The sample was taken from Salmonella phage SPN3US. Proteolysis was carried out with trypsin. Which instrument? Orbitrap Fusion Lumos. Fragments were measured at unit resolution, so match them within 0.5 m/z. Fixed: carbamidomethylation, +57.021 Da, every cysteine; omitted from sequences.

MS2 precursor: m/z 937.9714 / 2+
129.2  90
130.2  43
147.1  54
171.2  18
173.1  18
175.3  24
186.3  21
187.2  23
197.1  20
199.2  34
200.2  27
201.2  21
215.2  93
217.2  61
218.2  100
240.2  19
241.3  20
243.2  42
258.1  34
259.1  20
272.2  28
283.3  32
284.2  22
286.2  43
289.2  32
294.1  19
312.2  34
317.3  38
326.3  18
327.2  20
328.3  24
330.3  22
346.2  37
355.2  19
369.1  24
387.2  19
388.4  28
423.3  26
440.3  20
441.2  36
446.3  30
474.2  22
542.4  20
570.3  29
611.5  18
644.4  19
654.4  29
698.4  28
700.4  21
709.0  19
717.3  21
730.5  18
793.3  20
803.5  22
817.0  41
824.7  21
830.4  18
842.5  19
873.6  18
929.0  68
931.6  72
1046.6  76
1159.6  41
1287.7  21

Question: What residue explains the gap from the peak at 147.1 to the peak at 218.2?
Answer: A difference of 71.1 is observed; it matches alanine (A), residue mass 71.0.

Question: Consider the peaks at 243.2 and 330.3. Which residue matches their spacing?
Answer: The observed gap, 87.1, agrees with the residue mass of serine (S), 87.0.

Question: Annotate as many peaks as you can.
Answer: 129.2: y1-H2O, 147.1: y1, 215.2: a2, 218.2: y2, 243.2: b2, 312.2: b3-H2O, 317.3: y3, 330.3: b3, 441.2: b4-H2O, 446.3: y4, 570.3: b5-H2O, 644.4: y11++, 698.4: b6-H2O, 700.4: y6-NH3, 709.0: y12++, 717.3: y6, 817.0: y14++, 830.4: y7, 873.6: y15++, 929.0: p-H2O++, 931.6: y8, 1046.6: y9, 1159.6: y10, 1287.7: y11

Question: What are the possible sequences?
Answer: ELSEEQIDTLRDEVAK - very high, 99%

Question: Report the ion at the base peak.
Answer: m/z 218.2 is assigned as y2, that is, the last 2 residues (AK), charge 1+.

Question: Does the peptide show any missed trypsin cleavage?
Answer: 1 altogether: after R11.

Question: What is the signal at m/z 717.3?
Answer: The m/z 717.3 peak is y6, meaning the last 6 residues (RDEVAK), charge 1+.